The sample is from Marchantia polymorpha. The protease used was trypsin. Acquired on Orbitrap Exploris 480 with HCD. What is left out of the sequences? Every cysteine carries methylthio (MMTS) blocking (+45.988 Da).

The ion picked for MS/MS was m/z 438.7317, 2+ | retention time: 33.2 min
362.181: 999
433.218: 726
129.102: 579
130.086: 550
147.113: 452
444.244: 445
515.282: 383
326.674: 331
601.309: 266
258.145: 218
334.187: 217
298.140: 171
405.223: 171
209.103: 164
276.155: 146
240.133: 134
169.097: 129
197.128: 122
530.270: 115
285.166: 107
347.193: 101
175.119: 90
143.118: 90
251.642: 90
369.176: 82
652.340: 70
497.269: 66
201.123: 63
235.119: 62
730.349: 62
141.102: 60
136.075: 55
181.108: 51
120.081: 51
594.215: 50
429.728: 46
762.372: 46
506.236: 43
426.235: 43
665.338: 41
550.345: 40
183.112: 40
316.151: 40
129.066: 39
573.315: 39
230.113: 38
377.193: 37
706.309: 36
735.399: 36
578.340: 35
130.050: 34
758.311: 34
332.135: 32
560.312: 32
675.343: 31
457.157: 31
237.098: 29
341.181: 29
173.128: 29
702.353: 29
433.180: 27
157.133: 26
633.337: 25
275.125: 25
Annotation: [(129.102, "y1-H2O"), (130.086, "y1-NH3"), (141.102, "int. AP-CO"), (147.113, "y1"), (169.097, "int. AP"), (181.108, "int. HA-CO"), (197.128, "a2"), (209.103, "int. HA"), (240.133, "int. APA"), (258.145, "y5++"), (276.155, "y2"), (298.140, "int. PAE"), (326.674, "y6++"), (334.187, "a3"), (347.193, "y3"), (362.181, "b3"), (369.176, "int. APAE"), (377.193, "int. HAPA"), (405.223, "a4"), (426.235, "y4-H2O"), (429.728, "p-H2O++"), (433.218, "b4"), (444.244, "y4"), (497.269, "y5-H2O"), (515.282, "y5"), (530.270, "b5"), (573.315, "a6"), (601.309, "b6"), (652.340, "y6"), (702.353, "a7"), (730.349, "b7")]
Assignment: [-17.0265]-QIHAPAEK (0.99)
PTMs: cyclisation to pyroglutamate on the N-terminus; Chemical formula: C39H61N11O12; Theoretical neutral mass: 875.4501 Da; Mass error: -1.4 ppm; Bonds covered: 6 of 7; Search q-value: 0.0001; Precursor neutral mass: 875.449 Da; Order not fixed by the main ion series: Q1-I2